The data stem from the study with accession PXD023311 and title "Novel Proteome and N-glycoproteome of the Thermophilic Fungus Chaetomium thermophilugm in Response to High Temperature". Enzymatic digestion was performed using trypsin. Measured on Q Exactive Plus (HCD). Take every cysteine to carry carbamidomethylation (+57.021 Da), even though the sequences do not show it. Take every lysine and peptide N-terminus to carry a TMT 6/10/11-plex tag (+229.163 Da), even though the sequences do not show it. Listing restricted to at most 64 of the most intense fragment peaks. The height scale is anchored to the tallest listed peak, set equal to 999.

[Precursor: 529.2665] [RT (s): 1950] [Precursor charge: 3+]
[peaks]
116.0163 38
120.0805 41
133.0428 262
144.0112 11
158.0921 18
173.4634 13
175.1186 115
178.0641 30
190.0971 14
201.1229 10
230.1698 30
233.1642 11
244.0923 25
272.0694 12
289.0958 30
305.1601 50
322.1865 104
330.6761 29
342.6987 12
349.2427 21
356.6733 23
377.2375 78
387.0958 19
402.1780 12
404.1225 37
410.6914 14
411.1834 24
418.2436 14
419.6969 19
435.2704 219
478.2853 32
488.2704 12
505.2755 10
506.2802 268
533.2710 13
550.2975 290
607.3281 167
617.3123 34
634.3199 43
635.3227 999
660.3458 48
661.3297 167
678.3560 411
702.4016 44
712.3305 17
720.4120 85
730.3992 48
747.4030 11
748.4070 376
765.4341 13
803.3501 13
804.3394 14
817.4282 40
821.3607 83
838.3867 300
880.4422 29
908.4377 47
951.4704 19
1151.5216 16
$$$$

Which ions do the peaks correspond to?
120.0805: F immonium
133.0428: C(cam) immonium
158.0921: y(1)-NH3
175.1186: y(1)
230.1698: tag ion
244.0923: int(QD)
289.0958: int(CQ)
305.1601: y(2)-NH3
322.1865: y(2)
330.6761: y(5)-H2O^2+
349.2427: a(1)
377.2375: b(1)
402.1780: int(LCQ)
404.1225: int(CQD)
410.6914: y(6)-H2O^2+
411.1834: y(6)-NH3^2+
418.2436: y(3)-NH3
419.6969: y(6)^2+
435.2704: y(3)
478.2853: a(2)
488.2704: b(2)-H2O
506.2802: b(2)
533.2710: y(4)-NH3
550.2975: y(4)
607.3281: a(3)
617.3123: b(3)-H2O
635.3227: b(3)
660.3458: y(5)-H2O
661.3297: y(5)-NH3
678.3560: y(5)
720.4120: a(4)
730.3992: b(4)-H2O
748.4070: b(4)
821.3607: y(6)-NH3
838.3867: y(6)
880.4422: a(5)
908.4377: b(5)
951.4704: y(7)
1151.5216: b(7)

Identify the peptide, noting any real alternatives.
FEELCQDLFR
Confidence in the match: 0.99

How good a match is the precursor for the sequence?
theoretical_mz=529.2676; error=-2.0 ppm.

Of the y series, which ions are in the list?
y1, y2, y3, y4, y5, y6 and y7.

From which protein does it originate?
Heat shock protein 70-like protein (CTHT_0007430, G0RYP6, Chaetomium thermophilum), residues 300 to 309.

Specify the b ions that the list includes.
b1, b2, b3, b4, b5 and b7.